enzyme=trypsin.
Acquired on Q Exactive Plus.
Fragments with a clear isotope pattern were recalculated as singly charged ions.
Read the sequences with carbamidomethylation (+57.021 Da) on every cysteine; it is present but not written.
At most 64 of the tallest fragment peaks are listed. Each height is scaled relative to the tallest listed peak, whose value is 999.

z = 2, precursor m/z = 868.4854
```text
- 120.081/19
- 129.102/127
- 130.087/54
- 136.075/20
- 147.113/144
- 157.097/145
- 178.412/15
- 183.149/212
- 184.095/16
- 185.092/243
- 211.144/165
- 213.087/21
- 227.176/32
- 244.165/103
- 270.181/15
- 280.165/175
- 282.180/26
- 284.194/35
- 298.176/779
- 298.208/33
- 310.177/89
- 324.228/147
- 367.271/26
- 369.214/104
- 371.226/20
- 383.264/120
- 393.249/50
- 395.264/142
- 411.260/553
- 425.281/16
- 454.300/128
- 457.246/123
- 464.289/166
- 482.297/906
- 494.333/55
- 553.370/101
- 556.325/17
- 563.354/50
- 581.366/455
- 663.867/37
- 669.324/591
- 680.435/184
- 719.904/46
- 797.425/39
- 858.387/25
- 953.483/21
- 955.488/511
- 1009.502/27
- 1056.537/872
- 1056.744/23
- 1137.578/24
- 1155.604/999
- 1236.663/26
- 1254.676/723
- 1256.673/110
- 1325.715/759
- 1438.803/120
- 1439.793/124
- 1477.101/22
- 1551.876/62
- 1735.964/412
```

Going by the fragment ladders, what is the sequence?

The uncharged mass of the precursor at m/z 868.4854 (2+) is 1734.956 Da.

From a start of water plus a proton (19.018), the y ions read from the C-terminal end:
y1 147.113: +128.095 = K
y2 310.177: +163.064 = Y
y3 457.246: +147.069 = F
y5 669.324: +212.078 = possibly D + P (order not shown)
y6 797.425: +128.101 = K
y8 955.488: +158.063 = possibly A + S, or G + T (order not shown)
y9 1056.537: +101.049 = T
y10 1155.604: +99.067 = V
y11 1254.676: +99.072 = V
y12 1325.715: +71.039 = A
y13 1438.803: +113.088 = L/I
y14 1551.876: +113.073 = L/I
From the end of the y ladder to the whole peptide (MH+): 184.09 = possibly P + S (order not shown)

b ions in order from the N-terminus, measured from a proton (1.007):
b2 185.092: +184.085 = possibly P + S (order not shown)
b3 298.176: +113.084 = L/I
b4 411.260: +113.084 = L/I
b5 482.297: +71.037 = A
b6 581.366: +99.069 = V
b7 680.435: +99.069 = V

Result: [gap 184.085]LLAVVT[gap 158.063]K[gap 212.078]FYK, incomplete where a mass is shown. Mass does not tell L from I, so L stands for either.

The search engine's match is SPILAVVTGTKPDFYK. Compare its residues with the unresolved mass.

184.085: SP, 184.085 by calculation
158.063: GT, 158.069 by calculation
212.078: PD, 212.080 by calculation
Its calculated mass is 1734.956 Da, and the precursor gives 1734.956.

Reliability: secure
Marked peaks:
- immonium F, 120.081
- y1-H2O, 129.102
- y1-NH3, 130.087
- immonium Y, 136.075
- y1, 147.113
- a2, 157.097
- PI-CO internal, 183.149
- b2, 185.092
- PI internal, 211.144
- PD internal, 213.087
- IL internal, 227.176
- a3, 270.181
- b3-H2O, 280.165
- b3, 298.176
- y2, 310.177
- PIL internal, 324.228
- AVVT internal, 371.226
- a4, 383.264
- b4-H2O, 393.249
- PILA internal, 395.264
- b4, 411.260
- a5, 454.300
- y3, 457.246
- b5-H2O, 464.289
- b5, 482.297
- PILAV internal, 494.333
- a6, 553.370
- b6-H2O, 563.354
- b6, 581.366
- y5, 669.324
- b7, 680.435
- y13^2, 719.904
- y6, 797.425
- y8, 955.488
- y9, 1056.537
- y10, 1155.604
- y11-H2O, 1236.663
- y11, 1254.676
- y12, 1325.715
- y13, 1438.803
- y14, 1551.876
- parent, 1735.964